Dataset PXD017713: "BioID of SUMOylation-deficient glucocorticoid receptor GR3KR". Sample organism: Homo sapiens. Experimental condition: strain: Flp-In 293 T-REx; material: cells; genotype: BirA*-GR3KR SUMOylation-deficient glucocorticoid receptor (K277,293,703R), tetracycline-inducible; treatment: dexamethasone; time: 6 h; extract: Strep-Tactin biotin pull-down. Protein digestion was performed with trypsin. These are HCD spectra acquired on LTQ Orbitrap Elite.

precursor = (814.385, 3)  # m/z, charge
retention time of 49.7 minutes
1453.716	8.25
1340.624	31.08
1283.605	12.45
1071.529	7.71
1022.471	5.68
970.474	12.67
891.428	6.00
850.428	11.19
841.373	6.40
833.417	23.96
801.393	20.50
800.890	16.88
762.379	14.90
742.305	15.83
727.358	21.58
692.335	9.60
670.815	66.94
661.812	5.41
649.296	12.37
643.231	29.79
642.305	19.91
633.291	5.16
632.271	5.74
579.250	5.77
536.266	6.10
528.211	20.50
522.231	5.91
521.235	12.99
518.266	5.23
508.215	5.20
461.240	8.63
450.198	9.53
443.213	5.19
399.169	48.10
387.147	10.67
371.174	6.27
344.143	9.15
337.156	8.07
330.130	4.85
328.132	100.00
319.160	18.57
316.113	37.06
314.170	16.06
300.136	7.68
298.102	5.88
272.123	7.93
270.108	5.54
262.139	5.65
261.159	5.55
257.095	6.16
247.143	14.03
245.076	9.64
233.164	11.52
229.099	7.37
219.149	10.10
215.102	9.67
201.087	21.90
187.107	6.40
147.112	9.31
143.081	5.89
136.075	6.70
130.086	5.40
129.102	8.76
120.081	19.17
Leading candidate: C[+39.9949]LAAEDVVFIGPDTHAIQAMGDK (0.75)
Annotated peaks:
1453.716	8.25 = y14
1340.624	31.08 = y13
1283.605	12.45 = y12
1071.529	7.71 = y10
1022.471	5.68 = ?
970.474	12.67 = y9
891.428	6.00 = ?
850.428	11.19 = y16 2+
841.373	6.40 = b8
833.417	23.96 = y8
801.393	20.50 = y15 2+ iso1
800.890	16.88 = y15 2+
762.379	14.90 = y7
742.305	15.83 = b7
727.358	21.58 = y14 2+
692.335	9.60 = ?
670.815	66.94 = y13 2+
661.812	5.41 = y13-H2O 2+
649.296	12.37 = y6
643.231	29.79 = b6
642.305	19.91 = y12 2+
633.291	5.16 = ?
632.271	5.74 = y6-NH3
579.250	5.77 = ?
536.266	6.10 = y10 2+
528.211	20.50 = b5
522.231	5.91 = internal-PDTHA
521.235	12.99 = y5
518.266	5.23 = ?
508.215	5.20 = ?
461.240	8.63 = internal-DVVF
450.198	9.53 = y4
443.213	5.19 = internal-EDVV
399.169	48.10 = b4
387.147	10.67 = internal-AAED
371.174	6.27 = a4
344.143	9.15 = internal-EDV
337.156	8.07 = ?
330.130	4.85 = ?
328.132	100.00 = b3
319.160	18.57 = y3
316.113	37.06 = internal-AED
314.170	16.06 = internal-DVV
300.136	7.68 = a3
298.102	5.88 = internal-AED-H2O
272.123	7.93 = internal-AAE
270.108	5.54 = internal-GPD
262.139	5.65 = y2
261.159	5.55 = internal-FI
257.095	6.16 = b2
247.143	14.03 = internal-VF
245.076	9.64 = internal-ED
233.164	11.52 = internal-FI-CO
229.099	7.37 = a2
219.149	10.10 = internal-VF-CO
215.102	9.67 = internal-DV
201.087	21.90 = internal-AE
187.107	6.40 = internal-DV-CO
147.112	9.31 = y1
143.081	5.89 = internal-AA
136.075	6.70 = ?
130.086	5.40 = y1-NH3
129.102	8.76 = y1-H2O
120.081	19.17 = imm(F)